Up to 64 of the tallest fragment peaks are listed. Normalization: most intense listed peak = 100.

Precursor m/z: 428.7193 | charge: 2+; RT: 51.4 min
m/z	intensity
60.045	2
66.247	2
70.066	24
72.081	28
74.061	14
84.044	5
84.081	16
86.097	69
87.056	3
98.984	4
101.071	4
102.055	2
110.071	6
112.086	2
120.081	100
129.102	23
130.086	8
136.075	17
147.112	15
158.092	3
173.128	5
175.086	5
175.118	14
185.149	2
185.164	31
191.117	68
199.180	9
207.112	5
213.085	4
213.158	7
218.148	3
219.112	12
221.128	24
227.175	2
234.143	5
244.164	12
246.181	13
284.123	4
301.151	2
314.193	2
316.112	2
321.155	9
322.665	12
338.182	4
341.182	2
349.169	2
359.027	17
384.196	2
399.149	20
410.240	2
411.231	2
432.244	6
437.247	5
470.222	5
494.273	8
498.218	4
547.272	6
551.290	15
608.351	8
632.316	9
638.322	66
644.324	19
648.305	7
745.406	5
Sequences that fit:
1) AFSGGVYR (99%)
Elemental formula: C39H57N11O11; Theoretical neutral mass: 855.4239 Da; Cleavages seen: 6 of 7; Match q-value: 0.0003; Protein match: Acyl-CoA desaturase 1 (OLE1, P21147); Position in protein: 462-469
Fragment ions: 175.118 y1; 338.182 y2; 437.247 y3; 494.273 y4; 551.290 y5; 638.322 y6; 219.112 b2; 158.092 y1-NH3; 321.155 y2-NH3; 384.196 y7-H2O²⁺; 191.117 a2; 301.151 int. SGGV; 60.045 imm S; 72.081 imm V; 112.086 imm R-NH3; 120.081 imm F; 136.075 imm Y

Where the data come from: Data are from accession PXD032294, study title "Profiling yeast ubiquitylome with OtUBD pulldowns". Sampled organism(s): Saccharomyces cerevisiae. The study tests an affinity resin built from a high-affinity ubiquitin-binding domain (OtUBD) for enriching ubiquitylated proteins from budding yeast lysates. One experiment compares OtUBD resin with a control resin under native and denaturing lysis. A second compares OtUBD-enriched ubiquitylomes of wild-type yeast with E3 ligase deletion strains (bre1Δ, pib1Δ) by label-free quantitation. Peptides were generated by digestion with trypsin. Instrument: Q Exactive.